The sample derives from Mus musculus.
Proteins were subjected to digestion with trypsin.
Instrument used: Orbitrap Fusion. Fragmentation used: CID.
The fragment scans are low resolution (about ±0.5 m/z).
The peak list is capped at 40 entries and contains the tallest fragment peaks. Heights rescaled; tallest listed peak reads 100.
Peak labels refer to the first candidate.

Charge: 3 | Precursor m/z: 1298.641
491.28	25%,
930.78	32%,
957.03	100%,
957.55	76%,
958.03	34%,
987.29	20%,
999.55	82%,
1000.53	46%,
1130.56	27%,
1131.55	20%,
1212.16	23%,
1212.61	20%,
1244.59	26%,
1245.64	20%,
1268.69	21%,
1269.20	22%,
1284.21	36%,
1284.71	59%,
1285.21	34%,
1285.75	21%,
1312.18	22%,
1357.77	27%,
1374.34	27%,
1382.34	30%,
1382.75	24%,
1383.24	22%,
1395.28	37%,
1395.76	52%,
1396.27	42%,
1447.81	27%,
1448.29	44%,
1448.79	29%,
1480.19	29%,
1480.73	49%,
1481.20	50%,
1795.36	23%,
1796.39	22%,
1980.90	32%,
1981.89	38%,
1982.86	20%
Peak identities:
- 999.55: y(8)
- 1130.56: y(9) +M
- 1244.59: y(10) +N
- 1357.77: y(11) +L
- 1980.90: y(16)
- 491.28: b(2) +[iTRAQ8plex]-AD
- 957.55: b(11)²⁺
- 1212.61: b(15)²⁺
- 1269.20: b(16)²⁺ +I
- 1382.75: b(18)²⁺ +LN
- 1448.29: b(19)²⁺ +M
- 1395.76: b(7)-NH3
- 1000.53: y(8) iso1
- 1131.55: y(9) iso1
- 1245.64: y(10) iso1
- 1981.89: y(16) iso1
Rank 1: [iTRAQ8plex]-ADNNFNK[iTRAQ8plex]EQ[Deamidated]QN[Deamidated]AFYEILNMPNLNEEQR
Confidence: 10%
Not ruled out: [iTRAQ8plex]-ADN[Deamidated]NFNK[iTRAQ8plex]EQQN[Deamidated]AFYEILNMPNLNEEQR, 10%; [iTRAQ8plex]-ADNN[Deamidated]FNK[iTRAQ8plex]EQQN[Deamidated]AFYEILNMPNLNEEQR, 10%; [iTRAQ8plex]-ADNNFNK[iTRAQ8plex]EQQN[Deamidated]AFYEILNMPNLNEEQR picked at isotope +1, 10%
Measured neutral mass: 3892.901 Da